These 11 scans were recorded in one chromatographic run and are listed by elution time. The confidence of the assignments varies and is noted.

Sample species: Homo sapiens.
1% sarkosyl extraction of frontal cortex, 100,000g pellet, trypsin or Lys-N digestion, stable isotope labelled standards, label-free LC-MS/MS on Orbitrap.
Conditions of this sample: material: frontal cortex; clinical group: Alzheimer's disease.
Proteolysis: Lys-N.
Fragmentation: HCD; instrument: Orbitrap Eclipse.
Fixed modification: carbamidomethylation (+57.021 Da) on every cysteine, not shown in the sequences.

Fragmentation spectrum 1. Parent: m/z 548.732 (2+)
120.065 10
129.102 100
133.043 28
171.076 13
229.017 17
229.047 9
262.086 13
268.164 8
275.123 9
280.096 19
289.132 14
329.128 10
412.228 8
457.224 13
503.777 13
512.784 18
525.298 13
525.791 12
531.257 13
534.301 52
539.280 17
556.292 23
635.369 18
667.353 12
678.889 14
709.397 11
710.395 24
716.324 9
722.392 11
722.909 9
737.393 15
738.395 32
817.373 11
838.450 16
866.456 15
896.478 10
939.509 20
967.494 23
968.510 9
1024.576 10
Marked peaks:
y1	120.065
imm C(cam)	133.043
y2-H2O	262.086
y2	280.096
b2	289.132
b4	457.224
b5	556.292
b6	716.324
b7	817.373
Hits:
  KCPAVCTCT (confident, 99%)
Mods: only the fixed ones
Chemical formula: C42H73N13O15S3
Calculated mass: 1095.4511 Da
Matched intensity: 20%
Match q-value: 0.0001

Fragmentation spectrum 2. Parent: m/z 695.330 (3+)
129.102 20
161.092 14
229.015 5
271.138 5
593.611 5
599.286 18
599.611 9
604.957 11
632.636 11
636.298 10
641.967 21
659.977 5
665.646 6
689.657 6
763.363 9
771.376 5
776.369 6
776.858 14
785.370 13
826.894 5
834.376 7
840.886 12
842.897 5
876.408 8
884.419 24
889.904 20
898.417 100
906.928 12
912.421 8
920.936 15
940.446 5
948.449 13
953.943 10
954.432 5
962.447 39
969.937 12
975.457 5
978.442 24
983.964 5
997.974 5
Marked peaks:
y2	161.092
y3-H2O	271.138
precursor-NH3+++	689.657
b13-H2O++	776.369
b13-NH3++	776.858
b13++	785.370
b15-NH3++	889.904
b15++	898.417
y16-NH3++	912.421
y16++	920.936
b16-NH3++	953.943
b16++	962.447
y17-NH3++	969.937
y17++	978.442
b17++	997.974
Hits:
  KDFSESRNNRFSTPEQAA (probable, 90%)
Mods: none
Chemical formula: C87H134N28O32
Calculated mass: 2082.9719 Da
Matched intensity: 55%
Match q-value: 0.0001

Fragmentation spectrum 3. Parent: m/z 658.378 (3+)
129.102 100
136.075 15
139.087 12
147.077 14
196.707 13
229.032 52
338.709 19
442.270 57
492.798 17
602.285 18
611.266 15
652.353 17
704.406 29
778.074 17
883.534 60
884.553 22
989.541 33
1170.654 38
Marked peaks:
y1-H2O	129.102
y7++	442.270
y8++	492.798
b7	704.406
y7	883.534
b10	989.541
y10	1170.654
Hits:
  KGKGFSVVADTPELQRIK (possible, 60%)

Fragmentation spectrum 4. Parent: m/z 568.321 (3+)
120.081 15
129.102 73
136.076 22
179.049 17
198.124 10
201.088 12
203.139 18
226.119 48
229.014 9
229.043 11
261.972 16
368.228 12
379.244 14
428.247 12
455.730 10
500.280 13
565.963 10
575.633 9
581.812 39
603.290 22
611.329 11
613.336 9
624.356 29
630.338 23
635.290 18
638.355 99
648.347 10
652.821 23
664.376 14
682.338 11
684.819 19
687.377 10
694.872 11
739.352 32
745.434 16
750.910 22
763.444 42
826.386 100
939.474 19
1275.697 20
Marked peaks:
b2++	129.102
imm Y	136.076
y2	203.139
b3-NH3	368.228
y4	428.247
b10++	500.280
b11++	581.812
b12++	638.355
y6-NH3	687.377
b14++	750.910
b12	1275.697
Hits:
  KKQSGGKVADYIPQLA (probable, 90%)
Mods: none
Chemical formula: C76H127N21O23
Calculated mass: 1701.9414 Da
Matched intensity: 36%
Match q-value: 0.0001

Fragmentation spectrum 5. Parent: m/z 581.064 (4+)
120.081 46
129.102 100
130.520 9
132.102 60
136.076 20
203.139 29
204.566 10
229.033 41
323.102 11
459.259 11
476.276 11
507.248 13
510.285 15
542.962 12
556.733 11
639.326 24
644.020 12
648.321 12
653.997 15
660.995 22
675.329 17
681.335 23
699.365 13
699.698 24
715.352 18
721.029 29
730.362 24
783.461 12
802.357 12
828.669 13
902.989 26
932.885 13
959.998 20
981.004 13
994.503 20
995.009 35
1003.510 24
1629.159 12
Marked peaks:
y1	132.102
imm Y	136.076
y2	203.139
b8++	459.259
int(TIEY)	507.248
y19+++	699.365
y19+++ isotope	699.698
b16++	902.989
b17++	959.998
b18-H2O++	994.503
b18-NH3++	995.009
b18++	1003.510
Hits:
  KPKGTIEYTVESRDSLNSIAL (probable, 90%)
Mods: none
Chemical formula: C101H169N27O35
Calculated mass: 2320.2274 Da
Matched intensity: 35%
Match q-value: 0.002

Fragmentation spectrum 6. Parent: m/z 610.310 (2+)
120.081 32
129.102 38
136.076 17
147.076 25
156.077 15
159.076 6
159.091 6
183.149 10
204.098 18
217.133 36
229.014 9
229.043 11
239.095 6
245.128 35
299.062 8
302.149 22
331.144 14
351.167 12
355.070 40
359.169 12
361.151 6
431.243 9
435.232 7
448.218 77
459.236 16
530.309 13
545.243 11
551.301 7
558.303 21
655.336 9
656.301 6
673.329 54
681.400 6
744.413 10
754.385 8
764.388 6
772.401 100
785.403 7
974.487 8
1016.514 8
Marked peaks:
imm F	120.081
y2	147.076
y3	204.098
int(PF-CO)	217.133
int(PF)	245.128
int(PFG)	302.149
int(CAV)	331.144
y4	351.167
int(PFGG)	359.169
a4	431.243
b8++	435.232
y5	448.218
b4	459.236
a5	530.309
b5	558.303
b6-NH3	656.301
b6	673.329
b7-H2O	754.385
b7	772.401
b9	1016.514
Hits:
  KCAVVDVPFGGA (confident, 99%)
Mods: only the fixed ones
Chemical formula: C54H86N14O16S
Calculated mass: 1218.6067 Da
Matched intensity: 69%
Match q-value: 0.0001

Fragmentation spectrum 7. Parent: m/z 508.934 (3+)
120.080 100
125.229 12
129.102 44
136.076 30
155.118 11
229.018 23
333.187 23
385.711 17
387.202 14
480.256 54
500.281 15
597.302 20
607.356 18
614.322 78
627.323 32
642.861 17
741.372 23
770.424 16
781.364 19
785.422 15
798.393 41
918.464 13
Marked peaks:
imm F	120.080
y3	333.187
b5	387.202
y4	480.256
b6	500.281
b7-NH3	597.302
b7	614.322
y5	627.323
y6	741.372
y7-NH3	781.364
y7	798.393
Hits:
  KGSGGLNLGNFFASR (confident, 99%)
Mods: none
Chemical formula: C67H105N21O20
Calculated mass: 1523.7845 Da
Matched intensity: 66%
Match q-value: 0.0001

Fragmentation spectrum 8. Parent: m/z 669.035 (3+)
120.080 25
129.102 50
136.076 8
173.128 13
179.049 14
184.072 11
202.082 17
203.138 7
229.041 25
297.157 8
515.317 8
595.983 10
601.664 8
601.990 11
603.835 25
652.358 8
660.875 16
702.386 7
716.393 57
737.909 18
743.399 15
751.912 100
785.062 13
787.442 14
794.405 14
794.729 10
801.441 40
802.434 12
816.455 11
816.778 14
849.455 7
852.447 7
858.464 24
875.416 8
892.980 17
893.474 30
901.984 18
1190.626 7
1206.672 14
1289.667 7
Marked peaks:
imm F	120.080
int(NS-H2O)	184.072
int(NS)	202.082
y2	203.138
int(PQA)	297.157
b5	515.317
b11++	603.835
b12++	652.358
y7	702.386
b13++	716.393
b14-NH3++	743.399
b14++	751.912
b15++	801.441
b16-H2O++	849.455
b16++	858.464
b17-H2O++	892.980
b17-NH3++	893.474
b17++	901.984
b11	1206.672
Hits:
  KALTTMGFRLSPQAVNSIA (probable, 90%)
Mods: none
Chemical formula: C88H149N25O26S
Calculated mass: 2004.0826 Da
Matched intensity: 60%
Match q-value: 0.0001

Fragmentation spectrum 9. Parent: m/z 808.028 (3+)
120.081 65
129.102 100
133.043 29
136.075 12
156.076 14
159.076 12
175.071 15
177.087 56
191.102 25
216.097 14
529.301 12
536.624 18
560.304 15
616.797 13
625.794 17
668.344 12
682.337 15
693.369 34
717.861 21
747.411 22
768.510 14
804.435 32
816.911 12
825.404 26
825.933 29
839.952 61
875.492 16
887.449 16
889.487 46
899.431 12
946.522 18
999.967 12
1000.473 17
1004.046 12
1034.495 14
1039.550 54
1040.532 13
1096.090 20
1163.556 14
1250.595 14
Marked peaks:
imm F	120.081
imm C(cam)	133.043
y2-H2O	159.076
y2	177.087
b11-H2O++	616.797
b11++	625.794
b12++	682.337
b13++	717.861
b15++	825.404
b8	887.449
b18++	999.967
b18++ isotope	1000.473
b9	1034.495
b10	1163.556
b11	1250.595
Hits:
  KIKSGEEDFESLASQFSDCSSA (probable, 90%)
Mods: only the fixed ones
Chemical formula: C101H156N26O41S
Calculated mass: 2421.0642 Da
Matched intensity: 35%
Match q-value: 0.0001

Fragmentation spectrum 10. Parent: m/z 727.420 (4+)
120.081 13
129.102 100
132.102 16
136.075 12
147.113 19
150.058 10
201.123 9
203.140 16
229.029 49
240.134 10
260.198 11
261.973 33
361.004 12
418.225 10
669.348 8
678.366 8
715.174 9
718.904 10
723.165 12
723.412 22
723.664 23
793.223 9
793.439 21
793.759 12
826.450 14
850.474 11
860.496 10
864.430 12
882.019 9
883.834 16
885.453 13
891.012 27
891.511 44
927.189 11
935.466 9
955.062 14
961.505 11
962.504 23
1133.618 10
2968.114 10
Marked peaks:
y1-H2O	129.102
y1	147.113
b2-H2O	240.134
y2	260.198
precursor-NH3++++	723.165
precursor-NH3++++ isotope	723.412
precursor-NH3++++ 2nd isotope	723.664
b21+++	793.439
b22+++	826.450
y16-H2O++	882.019
y24+++	883.834
b8	885.453
y16++	891.012
y16++ isotope	891.511
y17++	955.062
Hits:
  KEATVIQDLKTELLQRPGIEDVAVLK (probable, 90%)
Mods: none
Chemical formula: C129H224N34O41
Calculated mass: 2905.6488 Da
Matched intensity: 51%
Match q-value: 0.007

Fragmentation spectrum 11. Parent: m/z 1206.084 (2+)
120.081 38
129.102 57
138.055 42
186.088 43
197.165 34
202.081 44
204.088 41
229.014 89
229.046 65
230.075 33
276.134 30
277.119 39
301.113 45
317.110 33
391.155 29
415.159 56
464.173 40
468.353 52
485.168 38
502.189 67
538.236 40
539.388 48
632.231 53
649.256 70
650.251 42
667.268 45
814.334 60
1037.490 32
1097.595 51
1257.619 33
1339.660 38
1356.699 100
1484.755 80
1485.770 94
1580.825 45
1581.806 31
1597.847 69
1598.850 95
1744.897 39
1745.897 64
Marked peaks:
imm F	120.081
int(GQ)	186.088
int(SN)	202.081
int(ND)	230.075
y2-H2O	276.134
y2-NH3	277.119
int(DGQ)	301.113
int(DSN)	317.110
int(NDGQ)	415.159
int(FSND)	464.173
b4	468.353
b5	539.388
y6-H2O	649.256
y6-NH3	650.251
y6	667.268
y7	814.334
b10	1097.595
b11	1257.619
b12-NH3	1339.660
b12	1356.699
b13	1484.755
b13 isotope	1485.770
b14-NH3	1580.825
b14	1597.847
b14 isotope	1598.850
b15	1744.897
b15 isotope	1745.897
Hits:
  KILIADSNNQCVQIFSNDGQF (probable, 90%)
Mods: only the fixed ones
Chemical formula: C104H163N29O35S
Calculated mass: 2410.1587 Da
Matched intensity: 70%
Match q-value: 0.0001